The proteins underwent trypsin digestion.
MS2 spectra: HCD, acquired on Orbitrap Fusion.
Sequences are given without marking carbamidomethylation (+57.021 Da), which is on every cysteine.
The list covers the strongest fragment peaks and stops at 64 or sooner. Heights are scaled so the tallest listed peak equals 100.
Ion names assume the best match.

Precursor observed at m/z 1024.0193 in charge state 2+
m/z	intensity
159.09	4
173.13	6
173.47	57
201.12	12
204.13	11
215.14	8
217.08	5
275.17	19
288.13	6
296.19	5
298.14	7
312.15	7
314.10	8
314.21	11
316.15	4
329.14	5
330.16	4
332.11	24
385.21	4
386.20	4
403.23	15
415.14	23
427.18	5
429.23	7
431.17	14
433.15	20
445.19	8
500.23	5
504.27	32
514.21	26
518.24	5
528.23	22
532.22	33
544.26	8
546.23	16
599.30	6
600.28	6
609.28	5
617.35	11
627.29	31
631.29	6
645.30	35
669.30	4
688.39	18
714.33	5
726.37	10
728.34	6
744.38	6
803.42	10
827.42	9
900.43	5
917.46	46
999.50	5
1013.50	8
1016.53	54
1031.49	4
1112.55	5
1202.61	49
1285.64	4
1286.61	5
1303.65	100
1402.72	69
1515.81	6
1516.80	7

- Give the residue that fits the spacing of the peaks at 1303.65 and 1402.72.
  Spacing 99.07 -> valine (V), residue mass 99.07.

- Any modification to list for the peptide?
  None to report.

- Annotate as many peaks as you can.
  y2 +GK = 204.13 | y3 +A = 275.17 | y4 +Q = 403.23 | y5 +T = 504.27 | y7 +AL = 688.39 | y8 +D = 803.42 | y9 +N = 917.46 | y10 +V = 1016.53 | y11 +W = 1202.61 | y12 +T = 1303.65 | y13 +V = 1402.72 | y14 +I = 1515.81 | b2 +VT = 201.12 | b3 +D = 316.15 | b4 +D = 431.17 | b5 +T = 532.22 | b6 +I = 645.30 | b9 +VTW = 1031.49 | y4-18 = 385.21 | y4-17 = 386.20 | y9-17 = 900.43 | y10-17 = 999.50 | y12-18 = 1285.64 | b3-18 = 298.14 | b5-18 = 514.21 | b6-18 = 627.29 | b7-18 = 726.37 | b8-18 = 827.42 | b10-18 = 1112.55 | a2 = 173.13 | int(TI) = 215.14 | int(TD) = 217.08 | int(TW) = 288.13 | int(TIV-18) = 296.19 | int(DTI-18) = 312.15 | int(TDD-18) = 314.10 | int(TIV) = 314.21 | int(VND) = 329.14 | int(DTI) = 330.16 | int(TDD) = 332.11 | int(DTIV) = 429.23 | int(TDDT) = 433.15 | immonium W = 159.09 | y14 isotope = 1516.80

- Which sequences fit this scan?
  VTDDTIVTWVNDALTQAGK (confidence 99%)

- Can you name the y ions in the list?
  y2, y3, y4, y5, y7, y8, y9, y10, y11, y12, y13 and y14.

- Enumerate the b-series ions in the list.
  b2, b3, b4, b5, b6 and b9.

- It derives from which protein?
  Plastin-2 (ROHU_026910, A0A498MAX9), residues 515 to 533.

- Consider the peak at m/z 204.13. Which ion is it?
  At m/z 204.13: y2, corresponding to the last 2 residues (GK), charge 1+.